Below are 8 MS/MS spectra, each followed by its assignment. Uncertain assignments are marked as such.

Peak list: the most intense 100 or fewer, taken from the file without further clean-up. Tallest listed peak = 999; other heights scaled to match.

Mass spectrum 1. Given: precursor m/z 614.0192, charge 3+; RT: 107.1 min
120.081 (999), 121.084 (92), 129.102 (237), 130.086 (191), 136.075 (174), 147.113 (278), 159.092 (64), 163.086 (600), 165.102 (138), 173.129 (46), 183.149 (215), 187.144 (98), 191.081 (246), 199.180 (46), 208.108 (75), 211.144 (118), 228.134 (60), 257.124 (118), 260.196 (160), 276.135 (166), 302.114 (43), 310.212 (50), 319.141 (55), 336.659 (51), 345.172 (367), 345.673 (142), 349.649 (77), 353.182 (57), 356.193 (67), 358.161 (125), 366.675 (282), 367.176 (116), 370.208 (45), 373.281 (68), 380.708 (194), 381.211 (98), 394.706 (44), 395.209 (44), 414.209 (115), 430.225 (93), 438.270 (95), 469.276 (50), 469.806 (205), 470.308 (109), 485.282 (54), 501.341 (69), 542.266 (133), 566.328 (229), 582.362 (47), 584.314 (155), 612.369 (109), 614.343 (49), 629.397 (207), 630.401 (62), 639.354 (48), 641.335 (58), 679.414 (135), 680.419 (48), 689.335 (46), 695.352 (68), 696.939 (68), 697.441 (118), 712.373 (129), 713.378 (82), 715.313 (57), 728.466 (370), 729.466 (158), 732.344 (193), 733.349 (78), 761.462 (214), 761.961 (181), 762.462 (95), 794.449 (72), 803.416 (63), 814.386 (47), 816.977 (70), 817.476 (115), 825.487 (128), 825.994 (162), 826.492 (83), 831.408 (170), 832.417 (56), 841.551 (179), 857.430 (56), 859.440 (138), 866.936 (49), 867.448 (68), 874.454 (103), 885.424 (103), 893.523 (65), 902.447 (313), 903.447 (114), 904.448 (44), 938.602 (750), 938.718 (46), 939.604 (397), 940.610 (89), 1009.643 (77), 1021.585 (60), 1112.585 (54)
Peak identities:
- y1+ +K, 147.113
- y2+ +L, 260.196
- y3+ +I, 373.281
- y3++, 187.144
- y4+ +Q, 501.341
- y5+ +Q, 629.397
- y6+ +V, 728.466
- y7+ +L, 841.551
- y8+ +P, 938.602
- y8++, 469.806
- y9+ +A, 1009.643
- y12++ +QRV, 696.939
- y13++ +E, 761.462
- y14++ +Q, 825.487
- b1+ +[+43.0058]-F, 191.081
- b2+ +Q, 319.141
- b5+ +EQR, 732.344
- b5++, 366.675
- b6+ +V, 831.408
- b7+ +A, 902.447
- b9+ +PL, 1112.585
- y1-H2O+, 129.102
- y1-NH3+, 130.086
- y5-NH3+, 612.369
- y14-NH3++, 816.977
- b2-NH3+, 302.114
- b5-NH3+, 715.313
- b5-NH3++, 358.161
- b6-NH3+, 814.386
- b7-NH3+, 885.424
- a1+, 163.086
- a6+, 803.416
- a7+, 874.454
- int(PL-CO), 183.149
- int(PL), 211.144
- int(VQ), 228.134
- int(QQ), 257.124
- int(PLV), 310.212
- int(VQQ), 356.193
- int(QQI), 370.208
- int(EQR), 414.209
- int(PLVQ), 438.270
- int(LVQQ), 469.276
- int(QEQR), 542.266
- int(PLVQQ), 566.328
- int(PLVQQI), 679.414
- immonium F, 120.081
- immonium F M+1, 121.084
- b5++ M+1, 367.176
- y8++ M+1, 470.308
- y5+ M+1, 630.401
- int(PLVQQI) M+1, 680.419
- y6+ M+1, 729.466
- b5+ M+1, 733.349
- y13++ M+1, 761.961
- y13++ M+2, 762.462
- y14-NH3++ M+1, 817.476
- y14++ M+1, 825.994
- y14++ M+2, 826.492
- b6+ M+1, 832.417
- b7+ M+1, 903.447
- b7+ M+2, 904.448
- y8+ M+1, 939.604
- y8+ M+2, 940.610
Sequences that fit:
  [+43.0058]-FQEQRVAPLVQQILK: 0.90
PTMs: carbamylation on the N-terminus
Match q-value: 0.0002
From protein: Protein purity of essence (LOC113494523, A0A7E5VK81)
Protein positions: 3416-3430
Taxon: Trichoplusia ni
Stretches of unproven order: Q4-R5

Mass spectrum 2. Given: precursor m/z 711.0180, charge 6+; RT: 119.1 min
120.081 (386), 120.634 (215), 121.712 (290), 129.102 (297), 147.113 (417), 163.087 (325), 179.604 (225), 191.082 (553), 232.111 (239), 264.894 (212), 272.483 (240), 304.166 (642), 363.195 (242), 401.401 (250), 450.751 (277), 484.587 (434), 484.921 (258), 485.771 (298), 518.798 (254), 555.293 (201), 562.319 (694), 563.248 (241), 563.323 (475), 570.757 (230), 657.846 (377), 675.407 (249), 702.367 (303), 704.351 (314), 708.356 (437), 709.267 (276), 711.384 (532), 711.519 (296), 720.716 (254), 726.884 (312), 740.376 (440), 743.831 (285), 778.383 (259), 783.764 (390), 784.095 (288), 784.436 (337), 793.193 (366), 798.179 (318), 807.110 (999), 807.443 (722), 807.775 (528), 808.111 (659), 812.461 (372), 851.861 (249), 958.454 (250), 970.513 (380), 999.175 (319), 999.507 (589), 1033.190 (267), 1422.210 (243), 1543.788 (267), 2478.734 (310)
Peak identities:
- y1+ +K, 147.113
- y5+, 562.319
- y6+ +I, 675.407
- y7+ +H, 812.461
- y9++ +AS, 485.771
- y12++ +C[+57.0215]AL, 657.846
- y13+++ +H, 484.587
- y22+++, 807.110
- b1+ +[+43.0058]-F, 191.082
- b2+ +L, 304.166
- b6+, 740.376
- y1-H2O+, 129.102
- a1+, 163.087
- immonium F, 120.081
- y13+++ M+1, 484.921
- y5+ M+1, 563.323
- y22+++ M+1, 807.443
- y22+++ M+2, 807.775
- y22+++ M+3, 808.111
Sequences that fit:
  [+43.0058]-FLAHLDMHC[+57.0215]VSDC[+57.0215]NVALLARQMALHC[+57.0215]ALASHISQSLK: 0.40
  anything else: 0.60

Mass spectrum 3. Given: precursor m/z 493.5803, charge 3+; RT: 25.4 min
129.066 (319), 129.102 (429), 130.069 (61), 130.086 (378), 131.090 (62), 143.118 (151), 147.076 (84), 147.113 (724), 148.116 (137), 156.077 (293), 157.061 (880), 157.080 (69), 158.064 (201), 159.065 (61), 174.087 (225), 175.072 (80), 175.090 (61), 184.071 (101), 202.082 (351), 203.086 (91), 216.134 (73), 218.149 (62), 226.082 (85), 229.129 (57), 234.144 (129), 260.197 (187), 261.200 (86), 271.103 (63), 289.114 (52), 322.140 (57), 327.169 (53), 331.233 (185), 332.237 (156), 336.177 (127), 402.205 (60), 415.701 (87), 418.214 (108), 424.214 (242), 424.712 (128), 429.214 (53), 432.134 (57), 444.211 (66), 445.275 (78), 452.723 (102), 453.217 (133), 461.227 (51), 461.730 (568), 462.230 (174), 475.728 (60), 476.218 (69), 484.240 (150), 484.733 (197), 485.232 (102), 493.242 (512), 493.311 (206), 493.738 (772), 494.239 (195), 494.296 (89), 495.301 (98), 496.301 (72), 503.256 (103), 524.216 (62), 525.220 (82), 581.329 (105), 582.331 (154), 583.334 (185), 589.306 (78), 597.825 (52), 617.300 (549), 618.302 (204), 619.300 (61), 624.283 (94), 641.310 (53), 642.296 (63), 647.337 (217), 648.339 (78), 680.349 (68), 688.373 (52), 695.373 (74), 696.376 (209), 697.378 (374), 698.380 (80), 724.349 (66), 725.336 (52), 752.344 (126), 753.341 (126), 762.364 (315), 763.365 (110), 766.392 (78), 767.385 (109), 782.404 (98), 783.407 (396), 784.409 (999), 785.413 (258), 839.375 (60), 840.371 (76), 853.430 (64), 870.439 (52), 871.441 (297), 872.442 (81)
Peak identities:
- y1+ +K, 147.113
- y2+ +A, 218.149
- y3+ +L, 331.233
- y4+ +N, 445.275
- y6+ +SD, 647.337
- y7+ +D, 762.364
- b4+, 402.205
- b5+ +T, 503.256
- b6+ +N, 617.300
- y1-H2O+, 129.102
- y1-NH3+, 130.086
- a6+, 589.306
- parent+++, 493.242
- int(DSDN), 432.134
- y1-NH3+ M+1, 131.090
- y1+ M+1, 148.116
- b6+ M+1, 618.302
- b6+ M+2, 619.300
- y6+ M+1, 648.339
- y7+ M+1, 763.365
Sequences that fit:
  SRTGTNVDSDNLAK at M+1: 0.99
PTMs: none
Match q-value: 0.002
Stretches of unproven order: S1-G4, S9-D10

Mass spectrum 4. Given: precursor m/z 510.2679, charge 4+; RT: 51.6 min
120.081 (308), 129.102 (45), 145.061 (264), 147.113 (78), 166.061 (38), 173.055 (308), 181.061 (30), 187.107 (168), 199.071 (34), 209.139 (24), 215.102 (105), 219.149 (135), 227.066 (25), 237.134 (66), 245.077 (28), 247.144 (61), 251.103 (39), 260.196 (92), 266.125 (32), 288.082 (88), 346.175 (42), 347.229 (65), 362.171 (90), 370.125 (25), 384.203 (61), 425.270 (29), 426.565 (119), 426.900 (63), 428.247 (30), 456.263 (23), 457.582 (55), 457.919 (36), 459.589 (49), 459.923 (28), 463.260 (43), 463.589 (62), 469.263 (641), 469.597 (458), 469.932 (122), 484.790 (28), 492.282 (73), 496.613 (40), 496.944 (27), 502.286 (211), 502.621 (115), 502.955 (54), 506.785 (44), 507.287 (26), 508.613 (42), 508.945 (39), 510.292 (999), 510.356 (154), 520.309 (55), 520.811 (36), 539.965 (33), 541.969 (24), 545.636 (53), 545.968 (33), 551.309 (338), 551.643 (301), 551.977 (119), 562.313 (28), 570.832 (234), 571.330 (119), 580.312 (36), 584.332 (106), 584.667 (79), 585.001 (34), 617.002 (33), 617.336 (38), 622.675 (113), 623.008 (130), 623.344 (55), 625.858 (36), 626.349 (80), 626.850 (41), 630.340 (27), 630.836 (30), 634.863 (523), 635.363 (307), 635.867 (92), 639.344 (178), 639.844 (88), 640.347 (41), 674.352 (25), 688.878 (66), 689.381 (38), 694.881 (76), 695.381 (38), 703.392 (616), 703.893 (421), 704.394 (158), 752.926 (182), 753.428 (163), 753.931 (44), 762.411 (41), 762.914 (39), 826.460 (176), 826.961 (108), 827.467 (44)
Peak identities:
- y1+ +K, 147.113
- y7++, 428.247
- y8++ +I, 484.790
- y9++ +A, 520.309
- y10++ +T, 570.832
- y11++ +Q, 634.863
- y12++ +H, 703.392
- y12+++, 469.263
- y13++ +V, 752.926
- y13+++, 502.286
- y14++ +F, 826.460
- y14+++, 551.309
- y15+++ +V, 584.332
- y16+++ +D, 622.675
- b1+ +[+43.0058]-E, 173.055
- b2+ +D, 288.082
- y1-H2O+, 129.102
- y10-NH3++, 562.313
- y11-H2O++, 625.858
- y11-NH3++, 626.349
- y12-NH3++, 694.881
- a1+, 145.061
- int(DV-CO), 187.107
- int(VH-CO), 209.139
- int(DV), 215.102
- int(VF-CO), 219.149
- int(VH), 237.134
- int(VF), 247.144
- int(HQ), 266.125
- int(DVF), 362.171
- int(FVH), 384.203
- immonium F, 120.081
- y12+++ M+1, 469.597
- y12+++ M+2, 469.932
- y13+++ M+1, 502.621
- y13+++ M+2, 502.955
- y9++ M+1, 520.811
- y14+++ M+1, 551.643
- y14+++ M+2, 551.977
- y10++ M+1, 571.330
- y15+++ M+1, 584.667
- y15+++ M+2, 585.001
- y16+++ M+1, 623.008
- y16+++ M+2, 623.344
- y11-NH3++ M+1, 626.850
- y11++ M+1, 635.363
- y11++ M+2, 635.867
- y12-NH3++ M+1, 695.381
- y12++ M+1, 703.893
- y12++ M+2, 704.394
- y13++ M+1, 753.428
- y13++ M+2, 753.931
- y14++ M+1, 826.961
- y14++ M+2, 827.467
Sequences that fit:
  [+43.0058]-EDVFVHQTAIARNNPRK: 0.85
  anything else: 0.15
PTMs: carbamylation on the N-terminus
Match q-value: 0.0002
From protein: Y-box factor homolog isoform X1 (LOC113495753, A0A7E5VQ94)
Protein positions: 65-81
Taxon: Trichoplusia ni
Stretches of unproven order: A11-R16

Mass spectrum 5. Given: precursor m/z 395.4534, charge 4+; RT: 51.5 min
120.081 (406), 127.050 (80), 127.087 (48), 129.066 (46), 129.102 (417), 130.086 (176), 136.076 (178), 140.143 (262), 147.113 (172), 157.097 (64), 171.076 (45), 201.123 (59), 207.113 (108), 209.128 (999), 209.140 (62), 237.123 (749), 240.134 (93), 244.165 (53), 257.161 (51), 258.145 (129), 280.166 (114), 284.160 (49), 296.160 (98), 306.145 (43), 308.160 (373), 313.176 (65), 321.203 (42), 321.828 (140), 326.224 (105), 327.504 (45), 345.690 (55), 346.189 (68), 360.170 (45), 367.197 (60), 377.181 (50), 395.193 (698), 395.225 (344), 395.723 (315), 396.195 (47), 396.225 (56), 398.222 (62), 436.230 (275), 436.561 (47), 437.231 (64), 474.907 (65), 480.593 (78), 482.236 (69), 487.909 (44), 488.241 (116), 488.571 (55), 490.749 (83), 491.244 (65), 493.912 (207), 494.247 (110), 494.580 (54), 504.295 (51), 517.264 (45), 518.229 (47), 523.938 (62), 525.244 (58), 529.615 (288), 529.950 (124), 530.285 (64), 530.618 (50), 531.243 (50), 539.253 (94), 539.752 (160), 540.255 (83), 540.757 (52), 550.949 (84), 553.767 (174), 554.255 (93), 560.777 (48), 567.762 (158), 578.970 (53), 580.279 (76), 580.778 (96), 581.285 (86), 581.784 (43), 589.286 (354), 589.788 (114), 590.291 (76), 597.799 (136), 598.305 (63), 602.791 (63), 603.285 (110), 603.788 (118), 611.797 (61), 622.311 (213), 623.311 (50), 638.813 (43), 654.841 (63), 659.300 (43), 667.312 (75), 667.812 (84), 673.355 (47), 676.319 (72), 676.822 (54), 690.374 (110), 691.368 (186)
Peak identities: -
Sequences that fit: no confident match

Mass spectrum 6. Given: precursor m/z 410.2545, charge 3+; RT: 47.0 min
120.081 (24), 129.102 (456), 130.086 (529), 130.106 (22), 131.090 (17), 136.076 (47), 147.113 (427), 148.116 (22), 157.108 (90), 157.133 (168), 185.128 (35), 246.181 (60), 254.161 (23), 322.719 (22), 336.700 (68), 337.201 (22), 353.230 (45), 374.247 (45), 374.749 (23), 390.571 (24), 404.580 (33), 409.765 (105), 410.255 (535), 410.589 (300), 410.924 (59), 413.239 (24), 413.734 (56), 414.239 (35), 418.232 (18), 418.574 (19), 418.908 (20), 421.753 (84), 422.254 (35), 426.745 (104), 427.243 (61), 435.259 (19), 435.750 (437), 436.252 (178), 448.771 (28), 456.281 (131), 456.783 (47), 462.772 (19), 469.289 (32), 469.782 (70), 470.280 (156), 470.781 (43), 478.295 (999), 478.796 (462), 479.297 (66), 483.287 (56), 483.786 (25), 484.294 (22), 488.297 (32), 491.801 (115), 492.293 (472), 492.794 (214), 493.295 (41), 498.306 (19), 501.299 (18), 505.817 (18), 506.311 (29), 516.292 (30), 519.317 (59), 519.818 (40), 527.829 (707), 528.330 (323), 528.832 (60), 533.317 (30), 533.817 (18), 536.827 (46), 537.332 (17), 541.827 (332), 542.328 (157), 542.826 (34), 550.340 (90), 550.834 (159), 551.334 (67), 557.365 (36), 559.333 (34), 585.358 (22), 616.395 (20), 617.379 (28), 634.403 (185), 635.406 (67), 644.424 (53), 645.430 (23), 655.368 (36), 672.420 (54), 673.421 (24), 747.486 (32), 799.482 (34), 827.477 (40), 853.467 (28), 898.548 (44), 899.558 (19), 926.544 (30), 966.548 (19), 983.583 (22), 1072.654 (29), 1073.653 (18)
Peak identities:
- y1+ +K, 147.113
- y2+ +V, 246.181
- y5+ +PTI, 557.365
- y9+, 1072.654
- y9++, 536.827
- b2+ +RP, 254.161
- b3+ +V, 353.230
- b4+ +Y, 516.292
- b5++ +R, 336.700
- b7++ +PT, 435.750
- b8+ +I, 983.583
- b8++, 492.293
- b9++ +V, 541.827
- y1-H2O+, 129.102
- y1-NH3+, 130.086
- b5-NH3+, 655.368
- b7-NH3+, 853.467
- b7-H2O++, 426.745
- b8-NH3+, 966.548
- b8-H2O++, 483.287
- b9-NH3++, 533.317
- a4+, 488.297
- parent-NH3+++, 404.580
- parent+++, 410.255
- immonium Y, 136.076
- y1-H2O+ M+1, 130.106
- y1-NH3+ M+1, 131.090
- y1+ M+1, 148.116
- b5++ M+1, 337.201
- parent+++ M+1, 410.589
- parent+++ M+2, 410.924
- b7-H2O++ M+1, 427.243
- b7++ M+1, 436.252
- b8-H2O++ M+1, 483.786
- b8++ M+1, 492.794
- b8++ M+2, 493.295
- b9-NH3++ M+1, 533.817
- y9++ M+1, 537.332
- b9++ M+1, 542.328
- b9++ M+2, 542.826
- y9+ M+1, 1073.653
Sequences that fit:
  RPVYRPTIVK: 0.99
PTMs: none
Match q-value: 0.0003
From protein: 60S ribosomal protein L32 (LOC113505587, A0A7E5WVI9)
Protein positions: 4-13
Taxon: Trichoplusia ni
Specificity: one end was not made by the enzyme
Stretches of unproven order: P6-T7

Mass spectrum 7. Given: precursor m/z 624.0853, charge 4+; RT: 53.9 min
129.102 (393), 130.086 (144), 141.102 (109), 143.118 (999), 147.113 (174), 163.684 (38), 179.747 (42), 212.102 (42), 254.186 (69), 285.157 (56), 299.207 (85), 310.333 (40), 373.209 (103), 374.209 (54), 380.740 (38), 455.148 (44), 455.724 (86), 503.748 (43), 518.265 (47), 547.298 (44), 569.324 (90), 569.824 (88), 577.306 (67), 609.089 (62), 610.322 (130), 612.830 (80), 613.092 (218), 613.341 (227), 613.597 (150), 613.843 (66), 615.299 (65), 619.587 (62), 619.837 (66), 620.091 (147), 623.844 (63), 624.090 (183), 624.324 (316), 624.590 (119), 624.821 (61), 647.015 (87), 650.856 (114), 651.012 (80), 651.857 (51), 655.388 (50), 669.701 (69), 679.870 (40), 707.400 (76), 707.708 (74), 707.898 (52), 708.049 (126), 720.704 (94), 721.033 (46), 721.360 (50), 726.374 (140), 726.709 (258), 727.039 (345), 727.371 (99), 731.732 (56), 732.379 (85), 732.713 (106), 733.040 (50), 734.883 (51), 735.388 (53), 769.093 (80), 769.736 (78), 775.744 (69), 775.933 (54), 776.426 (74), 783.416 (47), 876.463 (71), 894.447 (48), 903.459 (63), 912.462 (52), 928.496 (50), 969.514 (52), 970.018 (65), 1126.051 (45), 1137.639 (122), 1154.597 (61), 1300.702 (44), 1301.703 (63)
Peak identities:
- y1+ +K, 147.113
- y3+ +PE, 373.209
- y10+, 1137.639
- y10++, 569.324
- y11+ +Y, 1300.702
- y11++, 650.856
- y12++ +I, 707.400
- y13++ +H, 775.933
- y15++ +NS, 876.463
- y17++ +SV, 969.514
- y19+++ +QE, 732.379
- b2+ +[+57.0215]-IK, 299.207
- b17+++, 669.701
- b18+++ +N, 707.708
- y1-H2O+, 129.102
- y1-NH3+, 130.086
- b2-H2O++, 141.102
- a1+, 143.118
- parent-H2O++++, 619.587
- parent-NH3++++, 619.837
- parent++++, 624.090
- int(NP), 212.102
- int(IYP), 374.209
- y10++ M+1, 569.824
- parent-NH3++++ M+1, 620.091
- y12++ M+1, 707.898
- b18+++ M+1, 708.049
- y19+++ M+1, 732.713
- y17++ M+1, 970.018
- y11+ M+1, 1301.703
Sequences that fit:
  [+57.0215]-IKQESVNSHIYPAIRNVNPEK: 0.50
  IK[+57.0215]QESVNSHIYPAIRNVNPEK: 0.15
  anything else: 0.35

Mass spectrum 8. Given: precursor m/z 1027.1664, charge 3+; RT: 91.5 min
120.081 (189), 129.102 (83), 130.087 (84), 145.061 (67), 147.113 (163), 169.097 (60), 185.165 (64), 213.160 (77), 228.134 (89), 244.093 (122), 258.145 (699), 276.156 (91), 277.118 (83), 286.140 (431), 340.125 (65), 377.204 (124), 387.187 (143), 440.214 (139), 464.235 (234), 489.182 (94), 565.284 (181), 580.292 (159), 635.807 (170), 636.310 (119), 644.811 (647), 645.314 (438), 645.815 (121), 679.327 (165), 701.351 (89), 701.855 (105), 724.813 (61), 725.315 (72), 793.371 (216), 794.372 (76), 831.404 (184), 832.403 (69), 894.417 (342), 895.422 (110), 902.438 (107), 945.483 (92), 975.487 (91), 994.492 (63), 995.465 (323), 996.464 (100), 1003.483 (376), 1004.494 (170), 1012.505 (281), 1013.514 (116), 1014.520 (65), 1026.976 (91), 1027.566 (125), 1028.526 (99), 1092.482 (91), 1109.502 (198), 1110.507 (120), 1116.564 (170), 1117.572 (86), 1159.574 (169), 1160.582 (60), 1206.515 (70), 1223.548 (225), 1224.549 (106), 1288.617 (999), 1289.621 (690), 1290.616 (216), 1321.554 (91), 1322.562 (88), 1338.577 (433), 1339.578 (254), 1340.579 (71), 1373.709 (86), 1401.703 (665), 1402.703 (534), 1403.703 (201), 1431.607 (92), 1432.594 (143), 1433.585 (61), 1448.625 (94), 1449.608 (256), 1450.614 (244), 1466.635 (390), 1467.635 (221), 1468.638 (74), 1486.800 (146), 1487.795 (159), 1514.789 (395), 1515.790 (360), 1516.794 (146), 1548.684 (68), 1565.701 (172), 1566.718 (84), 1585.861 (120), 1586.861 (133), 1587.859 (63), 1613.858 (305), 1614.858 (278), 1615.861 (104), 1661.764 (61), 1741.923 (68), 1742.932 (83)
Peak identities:
- y1+ +K, 147.113
- y2+ +E, 276.156
- y3+ +T, 377.204
- y4+ +S, 464.235
- y5+ +T, 565.284
- y6+ +N, 679.327
- y7+ +N, 793.371
- y8+ +T, 894.417
- y9+ +T, 995.465
- y10+ +N, 1109.502
- y11+ +N, 1223.548
- y12+ +D, 1338.577
- y13+ +Q, 1466.635
- y14+ +V, 1565.701
- b2+ +[+57.0215]-DL, 286.140
- b3+ +T, 387.187
- b9+, 1012.505
- b10+ +F, 1159.574
- b10++, 580.292
- b11+ +E, 1288.617
- b11++, 644.811
- b12+ +L, 1401.703
- b12++, 701.351
- b13+ +L, 1514.789
- b14+ +V, 1613.858
- b15+ +Q, 1741.923
- y1-H2O+, 129.102
- y1-NH3+, 130.087
- y10-NH3+, 1092.482
- y11-NH3+, 1206.515
- y12-NH3+, 1321.554
- y13-H2O+, 1448.625
- y13-NH3+, 1449.608
- y13-H2O++, 724.813
- y13-NH3++, 725.315
- y14-NH3+, 1548.684
- y15-NH3+, 1661.764
- b4-H2O+, 440.214
- b9-H2O+, 994.492
- b11-H2O++, 635.807
- a1+, 145.061
- a2+, 258.145
- a12+, 1373.709
- a13+, 1486.800
- a14+, 1585.861
- int(AP), 169.097
- int(LV-CO), 185.165
- int(LV), 213.160
- int(VQ), 228.134
- int(QD), 244.093
- int(EF), 277.118
- immonium F, 120.081
- b11-H2O++ M+1, 636.310
- b11++ M+1, 645.314
- b11++ M+2, 645.815
- b12++ M+1, 701.855
- y7+ M+1, 794.372
- y8+ M+1, 895.422
- y9+ M+1, 996.464
- b9+ M+1, 1013.514
- b9+ M+2, 1014.520
- y10+ M+1, 1110.507
- b10+ M+1, 1160.582
- y11+ M+1, 1224.549
- b11+ M+1, 1289.621
- b11+ M+2, 1290.616
- y12-NH3+ M+1, 1322.562
- y12+ M+1, 1339.578
- y12+ M+2, 1340.579
- b12+ M+1, 1402.703
- b12+ M+2, 1403.703
- y13-NH3+ M+1, 1450.614
- y13+ M+1, 1467.635
- y13+ M+2, 1468.638
- a13+ M+1, 1487.795
- b13+ M+1, 1515.790
- b13+ M+2, 1516.794
- y14+ M+1, 1566.718
- a14+ M+1, 1586.861
- a14+ M+2, 1587.859
- b14+ M+1, 1614.858
- b14+ M+2, 1615.861
- b15+ M+1, 1742.932
Sequences that fit:
  [+57.0215]-DLTAPRATEFELLVQDNNTTNNTSTEK: 0.45
  D[+57.0215]LTAPRATEFELLVQDNNTTNNTSTEK: 0.20
  anything else: 0.35

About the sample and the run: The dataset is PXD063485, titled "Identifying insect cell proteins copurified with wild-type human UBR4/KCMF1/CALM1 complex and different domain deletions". The sample analysed here came from Trichoplusia ni. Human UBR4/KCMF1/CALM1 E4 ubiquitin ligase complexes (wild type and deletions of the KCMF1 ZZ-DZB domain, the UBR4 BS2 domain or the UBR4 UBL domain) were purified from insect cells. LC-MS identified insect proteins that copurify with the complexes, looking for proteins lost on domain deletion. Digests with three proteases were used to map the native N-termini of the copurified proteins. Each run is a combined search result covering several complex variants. The sample: strain: High Five cells; material: purified recombinant human UBR4/KCMF1/CALM1 complex with copurified insect proteins; extract: HisTrap affinity and size-exclusion purification. Protease used: trypsin. Which instrument and fragmentation? Orbitrap Exploris 480 and HCD.